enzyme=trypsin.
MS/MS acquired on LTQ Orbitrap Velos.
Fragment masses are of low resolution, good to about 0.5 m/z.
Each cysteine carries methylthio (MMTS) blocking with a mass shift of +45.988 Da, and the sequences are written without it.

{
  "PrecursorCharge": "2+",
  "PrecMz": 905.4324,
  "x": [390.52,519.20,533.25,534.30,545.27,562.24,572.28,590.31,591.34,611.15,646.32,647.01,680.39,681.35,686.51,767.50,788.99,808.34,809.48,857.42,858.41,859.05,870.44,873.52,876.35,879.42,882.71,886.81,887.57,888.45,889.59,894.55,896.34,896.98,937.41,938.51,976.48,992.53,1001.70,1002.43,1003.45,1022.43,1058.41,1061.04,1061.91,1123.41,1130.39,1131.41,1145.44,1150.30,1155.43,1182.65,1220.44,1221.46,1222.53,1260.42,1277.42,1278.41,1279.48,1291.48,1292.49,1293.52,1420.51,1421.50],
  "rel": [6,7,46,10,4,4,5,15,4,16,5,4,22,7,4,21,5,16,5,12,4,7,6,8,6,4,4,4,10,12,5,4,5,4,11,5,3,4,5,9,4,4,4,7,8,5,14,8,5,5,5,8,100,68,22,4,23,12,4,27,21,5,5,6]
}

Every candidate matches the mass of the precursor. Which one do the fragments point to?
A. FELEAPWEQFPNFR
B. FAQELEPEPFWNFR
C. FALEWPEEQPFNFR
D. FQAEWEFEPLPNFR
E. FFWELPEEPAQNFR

A (FELEAPWEQFPNFR). b and y ions matched to peaks: 19 for A, 2 for B, 8 for C, 5 for D and 0 for E.

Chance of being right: 0.99
Marked peaks: b4 = 519.20, y4 = 533.25, y4 iso1 = 534.30, b5-18 = 572.28, b5 = 590.31, b5 iso1 = 591.34, y9^2+ = 611.15, y10^2+ = 646.32, y5 = 680.39, y5 iso1 = 681.35, y12^2+ = 767.50, y6 = 808.34, y6 iso1 = 809.48, b7 = 873.52, parent-18^2+ = 896.34, y7 = 937.41, y7 iso1 = 938.51, b8 = 1002.43, b8 iso1 = 1003.45, y8 = 1123.41, b9 = 1130.39, b9 iso1 = 1131.41, y9 = 1220.44, y9 iso1 = 1221.46, b10-17 = 1260.42, b10 = 1277.42, b10 iso1 = 1278.41, y10 = 1291.48, y10 iso1 = 1292.49, y11 = 1420.51